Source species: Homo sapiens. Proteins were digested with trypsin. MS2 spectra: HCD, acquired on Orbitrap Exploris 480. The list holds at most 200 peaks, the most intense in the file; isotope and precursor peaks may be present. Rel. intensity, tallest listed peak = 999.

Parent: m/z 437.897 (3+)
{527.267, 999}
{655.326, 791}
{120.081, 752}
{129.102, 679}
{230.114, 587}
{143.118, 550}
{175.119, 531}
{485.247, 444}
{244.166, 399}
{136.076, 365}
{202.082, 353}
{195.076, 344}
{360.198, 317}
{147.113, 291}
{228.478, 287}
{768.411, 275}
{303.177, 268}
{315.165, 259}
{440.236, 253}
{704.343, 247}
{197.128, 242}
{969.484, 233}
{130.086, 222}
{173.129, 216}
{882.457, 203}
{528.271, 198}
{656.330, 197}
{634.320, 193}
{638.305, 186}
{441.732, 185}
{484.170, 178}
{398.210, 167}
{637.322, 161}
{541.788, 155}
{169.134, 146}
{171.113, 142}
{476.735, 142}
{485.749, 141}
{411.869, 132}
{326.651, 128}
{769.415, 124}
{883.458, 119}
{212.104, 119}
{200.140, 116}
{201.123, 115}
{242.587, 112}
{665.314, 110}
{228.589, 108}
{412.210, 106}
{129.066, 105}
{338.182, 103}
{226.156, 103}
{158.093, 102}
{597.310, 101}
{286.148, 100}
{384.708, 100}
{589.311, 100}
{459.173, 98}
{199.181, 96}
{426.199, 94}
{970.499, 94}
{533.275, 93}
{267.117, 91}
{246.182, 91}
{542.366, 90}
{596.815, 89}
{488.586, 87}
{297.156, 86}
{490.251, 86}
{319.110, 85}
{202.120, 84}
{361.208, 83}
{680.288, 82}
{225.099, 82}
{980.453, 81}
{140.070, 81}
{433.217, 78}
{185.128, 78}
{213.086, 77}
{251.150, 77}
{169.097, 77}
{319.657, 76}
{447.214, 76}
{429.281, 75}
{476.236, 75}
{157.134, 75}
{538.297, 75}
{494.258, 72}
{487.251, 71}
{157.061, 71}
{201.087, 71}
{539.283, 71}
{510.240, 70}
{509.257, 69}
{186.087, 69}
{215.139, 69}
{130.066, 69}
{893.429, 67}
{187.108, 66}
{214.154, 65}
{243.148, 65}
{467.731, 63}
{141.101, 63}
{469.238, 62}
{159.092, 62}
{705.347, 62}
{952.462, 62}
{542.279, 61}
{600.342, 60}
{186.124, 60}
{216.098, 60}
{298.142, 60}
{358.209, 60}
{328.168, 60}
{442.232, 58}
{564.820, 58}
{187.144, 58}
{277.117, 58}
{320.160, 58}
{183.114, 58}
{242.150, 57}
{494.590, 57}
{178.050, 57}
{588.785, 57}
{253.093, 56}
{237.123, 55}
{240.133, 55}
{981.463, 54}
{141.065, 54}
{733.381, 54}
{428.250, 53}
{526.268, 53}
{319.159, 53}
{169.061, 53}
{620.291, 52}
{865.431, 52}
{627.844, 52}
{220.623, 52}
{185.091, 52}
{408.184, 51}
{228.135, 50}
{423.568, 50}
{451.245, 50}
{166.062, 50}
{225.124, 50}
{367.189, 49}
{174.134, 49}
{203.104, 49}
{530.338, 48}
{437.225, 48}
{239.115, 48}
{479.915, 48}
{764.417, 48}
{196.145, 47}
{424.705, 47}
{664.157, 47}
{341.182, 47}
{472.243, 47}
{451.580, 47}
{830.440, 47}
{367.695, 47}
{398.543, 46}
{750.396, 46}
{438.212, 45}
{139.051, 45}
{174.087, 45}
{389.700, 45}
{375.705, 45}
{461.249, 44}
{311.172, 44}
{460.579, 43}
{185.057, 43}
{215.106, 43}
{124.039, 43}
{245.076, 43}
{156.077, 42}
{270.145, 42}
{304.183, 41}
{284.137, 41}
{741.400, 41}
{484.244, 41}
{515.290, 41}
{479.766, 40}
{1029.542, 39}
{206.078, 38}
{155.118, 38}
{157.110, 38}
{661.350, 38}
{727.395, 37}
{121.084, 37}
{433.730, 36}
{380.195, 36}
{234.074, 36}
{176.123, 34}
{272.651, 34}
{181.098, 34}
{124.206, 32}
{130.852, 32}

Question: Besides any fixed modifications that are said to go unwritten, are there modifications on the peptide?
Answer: No, none to report.

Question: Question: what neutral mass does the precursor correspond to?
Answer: The value is 1310.669 Da, the product of (m/z − 1.00728) and 3.

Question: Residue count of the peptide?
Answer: Its length is 11 residues.

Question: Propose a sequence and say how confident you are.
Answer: TQLSNLQSHQR
Confidence: confident
Close rivals: n/a

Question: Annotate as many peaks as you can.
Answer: y1 at 175.119; y2 at 303.177; y3 at 440.236; y3++ at 220.623; y4 at 527.267; y5 at 655.326; y5++ at 328.168; y6 at 768.411; y6++ at 384.708; y7 at 882.457; y7++ at 441.732; y8 at 969.484; y8++ at 485.247; y9++ at 541.788; b2 at 230.114; y1-H2O at 157.110; y1-NH3 at 158.093; y2-NH3 at 286.148; y4-H2O at 509.257; y4-NH3 at 510.240; y5-H2O at 637.322; y5-NH3 at 638.305; y5-H2O++ at 319.159; y5-NH3++ at 319.657; y6-H2O at 750.396; y6-H2O++ at 375.705; y7-NH3 at 865.431; y7-NH3++ at 433.217; y8-NH3 at 952.462; y8-H2O++ at 476.236; y8-NH3++ at 476.735; y9-NH3++ at 533.275; y10-H2O++ at 596.815; y10-NH3++ at 597.310; b2-H2O at 212.104; b2-NH3 at 213.086; b5-H2O at 526.268; a2 at 202.120; int LSN-H2O at 297.156; int LSN at 315.165; int LSNL at 428.250; y1 M+1 at 176.123; y2 M+1 at 304.183; y5-NH3++ M+1 at 320.160; y7++ M+1 at 442.232; y8++ M+1 at 485.749; y4 M+1 at 528.271; y5 M+1 at 656.330; y6 M+1 at 769.415; y7 M+1 at 883.458

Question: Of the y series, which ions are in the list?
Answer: y1, y2, y3, y4, y5, y6, y7, y8 and y9.

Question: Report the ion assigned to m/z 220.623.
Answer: mz=220.623; ion=y3++; description=the last 3 residues (HQR), charge 2+

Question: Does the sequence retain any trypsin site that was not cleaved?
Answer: No site was missed.